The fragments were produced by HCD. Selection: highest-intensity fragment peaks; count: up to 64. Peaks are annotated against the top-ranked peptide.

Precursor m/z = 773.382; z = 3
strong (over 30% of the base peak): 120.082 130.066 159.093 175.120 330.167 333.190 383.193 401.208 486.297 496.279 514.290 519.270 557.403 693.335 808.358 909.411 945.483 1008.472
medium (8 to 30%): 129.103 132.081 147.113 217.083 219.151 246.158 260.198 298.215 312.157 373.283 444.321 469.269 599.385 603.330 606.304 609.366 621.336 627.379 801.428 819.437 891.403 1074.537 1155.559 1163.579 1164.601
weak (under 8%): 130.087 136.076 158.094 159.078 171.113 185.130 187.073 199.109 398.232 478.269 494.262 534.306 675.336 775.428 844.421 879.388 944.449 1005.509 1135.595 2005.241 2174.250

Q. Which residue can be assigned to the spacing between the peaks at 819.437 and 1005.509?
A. Peak-to-peak difference 186.072; matches tryptophan (W), residue mass 186.079.

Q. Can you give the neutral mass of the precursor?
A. The calculation (m/z − 1.00728) × 3 returns 2317.124 Da.

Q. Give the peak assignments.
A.
909.411 y8+
693.335 y6+
159.093 imm(W)
120.082 imm(F)
175.120 y1+
1008.472 y9+
808.358 y7+
519.270 y4+
333.190 y3+
621.336 b5+
606.304 y5+
1163.579 b10+
1155.559 y10+
217.083 internal-TD
819.437 b7+
801.428 b7-H2O+
246.158 y2+
1074.537 b9-H2O+
603.330 b5-H2O+
891.403 y8-H2O+
136.076 imm(Y)
1135.595 a10+
1005.509 b8+
199.109 internal-PT
494.262 b8-H2O++
534.306 b4+
159.078 internal-SA
171.113 internal-PT-CO
158.094 y1-NH3+

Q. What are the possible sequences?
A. RIYTSPTWSAFVTDSSWSAR
Confidence: very high, 99%

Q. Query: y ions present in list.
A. y1, y2, y3, y4, y5, y6, y7, y8, y9 and y10.

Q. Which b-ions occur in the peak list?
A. b4, b5, b7, b8 and b10.